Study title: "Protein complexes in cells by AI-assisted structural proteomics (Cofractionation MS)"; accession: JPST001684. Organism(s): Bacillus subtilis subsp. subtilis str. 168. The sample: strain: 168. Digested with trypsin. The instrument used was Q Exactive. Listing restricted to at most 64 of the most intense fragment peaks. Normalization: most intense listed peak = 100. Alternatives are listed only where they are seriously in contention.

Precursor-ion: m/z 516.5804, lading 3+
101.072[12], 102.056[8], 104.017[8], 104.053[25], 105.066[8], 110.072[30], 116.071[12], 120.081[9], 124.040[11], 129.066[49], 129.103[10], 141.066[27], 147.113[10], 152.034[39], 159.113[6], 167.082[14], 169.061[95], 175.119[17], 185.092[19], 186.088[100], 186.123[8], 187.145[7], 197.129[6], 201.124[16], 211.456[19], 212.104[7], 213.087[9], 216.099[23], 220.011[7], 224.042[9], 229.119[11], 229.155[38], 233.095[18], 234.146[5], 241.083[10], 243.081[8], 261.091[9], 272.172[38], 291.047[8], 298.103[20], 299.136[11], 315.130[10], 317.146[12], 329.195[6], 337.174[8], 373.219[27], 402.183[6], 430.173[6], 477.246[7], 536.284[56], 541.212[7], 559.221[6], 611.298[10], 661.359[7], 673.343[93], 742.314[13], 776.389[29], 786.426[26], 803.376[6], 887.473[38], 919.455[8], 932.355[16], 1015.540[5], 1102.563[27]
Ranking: {"GQEMSQTIHYTPR": "almost certain, 99%"}
Modifications: none
Precursor error: -0.3 ppm
Share of listed intensity explained: 59%
Backbone bonds with an ion: 11 of 12
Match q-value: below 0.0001
Protein: Negative regulator of genetic competence ClpC/MecB (clpC, P37571)
Residues: 71-83
Species: Bacillus subtilis
Observed mass: 1546.719 Da
Ions assigned: 175.119 (y1); 272.172 (y2); 373.219 (y3); 536.284 (y4); 673.343 (y5); 337.174 (y5^2); 786.426 (y6); 887.473 (y7); 1015.540 (y8); 1102.563 (y9); 186.088 (b2); 315.130 (b3); 169.061 (b2-17); 298.103 (b3-17); 216.099 (internal SQ); 233.095 (internal EM-28); 243.081 (internal EM-18); 261.091 (internal EM); 299.136 (internal SQT-18); 317.146 (internal SQT); 101.072 (imm(Q)); 102.056 (imm(E)); 104.053 (imm(M)); 110.072 (imm(H))